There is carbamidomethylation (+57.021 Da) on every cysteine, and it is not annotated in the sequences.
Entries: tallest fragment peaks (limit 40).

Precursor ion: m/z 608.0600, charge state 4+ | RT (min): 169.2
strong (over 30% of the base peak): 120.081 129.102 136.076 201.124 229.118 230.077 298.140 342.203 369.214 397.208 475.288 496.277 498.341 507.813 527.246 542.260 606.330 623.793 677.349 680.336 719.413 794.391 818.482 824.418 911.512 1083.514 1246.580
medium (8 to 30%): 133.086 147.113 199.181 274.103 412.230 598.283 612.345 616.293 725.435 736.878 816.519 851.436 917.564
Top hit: ASISDAALLDIIYMQFHQHQK, 99%
Elemental formula: C109H169N29O32S | Calculated mass: 2428.2209 Da | Share of listed intensity explained: 45% | Cleavages seen: 10 of 20 | Protein match: Centromere protein N (CENPN, Q96H22) | Location: 61-81
Marked peaks:
- imm F, 120.081
- y(1)-18, 129.102
- imm Y, 136.076
- y(1), 147.113
- int(SDA), 274.103
- int(LLD), 342.203
- y(3), 412.230
- b(6)-18, 527.246
- y(8)^2, 542.260
- b(7)-18, 598.283
- b(7), 616.293
- y(9)^2, 623.793
- y(5), 677.349
- y(10)^2, 680.336
- y(11)^2, 736.878
- y(12)^2, 794.391
- y(6), 824.418
- y(8), 1083.514
- y(9), 1246.580

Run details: Species: Homo sapiens. Experimental condition: run type: fraction series; strain: HEK293; material: cells; dose: 250 µg peptide; fraction: 05. The sample was digested using trypsin. Frag. method: HCD.